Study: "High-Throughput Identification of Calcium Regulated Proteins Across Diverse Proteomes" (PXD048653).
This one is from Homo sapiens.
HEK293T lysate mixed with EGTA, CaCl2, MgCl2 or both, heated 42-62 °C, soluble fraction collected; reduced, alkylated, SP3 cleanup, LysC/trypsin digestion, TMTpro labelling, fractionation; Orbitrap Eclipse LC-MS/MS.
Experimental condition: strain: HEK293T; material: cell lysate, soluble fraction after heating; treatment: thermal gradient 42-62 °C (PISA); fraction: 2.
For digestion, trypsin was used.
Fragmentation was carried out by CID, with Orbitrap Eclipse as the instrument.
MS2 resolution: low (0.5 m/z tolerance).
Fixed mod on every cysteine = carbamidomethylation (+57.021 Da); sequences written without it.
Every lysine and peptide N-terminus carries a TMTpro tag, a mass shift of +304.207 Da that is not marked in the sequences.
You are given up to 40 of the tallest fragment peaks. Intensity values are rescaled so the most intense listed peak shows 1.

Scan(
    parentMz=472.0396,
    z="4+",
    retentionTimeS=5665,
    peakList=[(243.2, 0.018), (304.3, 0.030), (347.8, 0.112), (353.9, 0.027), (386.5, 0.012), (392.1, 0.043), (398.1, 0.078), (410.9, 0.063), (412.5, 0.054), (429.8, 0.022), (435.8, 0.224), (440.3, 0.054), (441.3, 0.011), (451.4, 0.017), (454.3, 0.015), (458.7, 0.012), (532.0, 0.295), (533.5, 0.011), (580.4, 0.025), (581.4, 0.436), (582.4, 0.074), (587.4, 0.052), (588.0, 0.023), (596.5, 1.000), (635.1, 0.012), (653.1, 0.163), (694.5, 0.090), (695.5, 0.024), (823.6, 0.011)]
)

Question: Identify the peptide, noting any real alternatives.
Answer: YIIEELNVRK (99%)

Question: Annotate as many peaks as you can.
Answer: 304.3 is y2++, 353.9 is y3++, 410.9 is y4++, 532.0 is y6++, 596.5 is y7++, 398.1 is y7+++, 653.1 is y8++, 435.8 is y8+++, 581.4 is b2, 694.5 is b3, 347.8 is b3++, 587.4 is y7-H2O++, 440.3 is a1, 582.4 is b2 13C, 695.5 is b3 13C